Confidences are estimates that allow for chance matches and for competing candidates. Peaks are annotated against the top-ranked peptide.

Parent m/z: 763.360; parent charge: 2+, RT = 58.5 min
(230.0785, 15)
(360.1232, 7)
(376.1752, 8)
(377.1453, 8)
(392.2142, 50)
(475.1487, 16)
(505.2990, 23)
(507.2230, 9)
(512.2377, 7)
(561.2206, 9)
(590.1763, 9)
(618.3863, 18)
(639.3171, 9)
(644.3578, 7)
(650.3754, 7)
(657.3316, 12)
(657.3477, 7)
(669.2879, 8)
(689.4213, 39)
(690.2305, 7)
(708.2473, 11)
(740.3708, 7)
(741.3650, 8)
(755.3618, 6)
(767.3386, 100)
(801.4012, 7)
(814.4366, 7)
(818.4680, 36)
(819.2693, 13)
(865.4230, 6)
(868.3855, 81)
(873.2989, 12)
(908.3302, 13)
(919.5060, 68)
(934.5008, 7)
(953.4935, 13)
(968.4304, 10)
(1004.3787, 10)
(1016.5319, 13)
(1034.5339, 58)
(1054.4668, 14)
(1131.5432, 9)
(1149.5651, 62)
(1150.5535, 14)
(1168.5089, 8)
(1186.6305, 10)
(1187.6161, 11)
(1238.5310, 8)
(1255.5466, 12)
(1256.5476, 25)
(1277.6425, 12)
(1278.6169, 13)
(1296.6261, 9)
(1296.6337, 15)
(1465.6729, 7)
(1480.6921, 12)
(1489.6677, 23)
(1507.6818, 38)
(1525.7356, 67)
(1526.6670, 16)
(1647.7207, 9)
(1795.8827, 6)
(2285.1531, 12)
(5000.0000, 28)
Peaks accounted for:
y_4 392.2142
y_5 +I 505.2990
y_6 +L 618.3863
y_7 +A 689.4213
y_8 +E 818.4680
y_9 +T 919.5060
y_10 +D 1034.5339
y_11 +D 1149.5651
y_12 +F 1296.6337
b_2 +DN 230.0785
b_3 +F 377.1453
b_6 +DDT 708.2473
b_8 +EA 908.3302
y_10-H2O 1016.5319
y_11-H2O 1131.5432
y_12-H2O 1278.6169
b_3-NH3 360.1232
b_4-NH3 475.1487
b_5-NH3 590.1763
b_6-H2O 690.2305
b_7-H2O 819.2693
b_9-NH3 1004.3787
Interpretation: DNFDDTEALISASK
Match confidence: 99%
PTMs: none; Share of listed intensity explained: 43%; Backbone bonds with an ion: 9 of 13; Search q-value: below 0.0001; Observed mass: 1524.705 Da

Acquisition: Species: Adineta vaga. Proteolysis: trypsin. The experiment used timsTOF Pro as its mass spectrometer.